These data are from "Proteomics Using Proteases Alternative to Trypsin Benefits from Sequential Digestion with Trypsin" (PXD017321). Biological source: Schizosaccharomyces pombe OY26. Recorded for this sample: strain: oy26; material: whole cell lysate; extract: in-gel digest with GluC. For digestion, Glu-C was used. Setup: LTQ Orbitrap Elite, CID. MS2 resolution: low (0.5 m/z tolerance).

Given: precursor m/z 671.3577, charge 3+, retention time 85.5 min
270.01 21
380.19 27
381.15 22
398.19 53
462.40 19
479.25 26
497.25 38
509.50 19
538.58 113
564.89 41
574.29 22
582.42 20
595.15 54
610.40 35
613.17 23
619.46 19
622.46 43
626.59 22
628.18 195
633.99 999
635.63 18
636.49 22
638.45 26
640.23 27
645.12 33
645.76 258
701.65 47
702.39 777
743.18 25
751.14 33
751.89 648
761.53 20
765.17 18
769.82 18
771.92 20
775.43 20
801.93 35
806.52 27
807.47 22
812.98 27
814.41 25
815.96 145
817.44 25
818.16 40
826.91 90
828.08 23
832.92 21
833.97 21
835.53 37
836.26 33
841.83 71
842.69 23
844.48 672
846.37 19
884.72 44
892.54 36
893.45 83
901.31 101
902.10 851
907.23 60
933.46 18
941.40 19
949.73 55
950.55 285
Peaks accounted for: 538.58: y9²⁺, 633.99: y17³⁺, 645.76: y11²⁺, 751.89: y13²⁺, 901.31: y16²⁺
Peptide candidates: {"LPDGQVITIGNERFRAPE": "very likely"}
Mods: none | Calculated monoisotopic mass: 2011.0487 Da | Precursor error: +1.3 ppm | Bond coverage: 5 of 17 | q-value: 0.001 | Protein match: Actin (act1, P10989) | Species: Schizosaccharomyces pombe | Order taken from the database: D3-Q5, V6-I7, T8-I9, G10-E18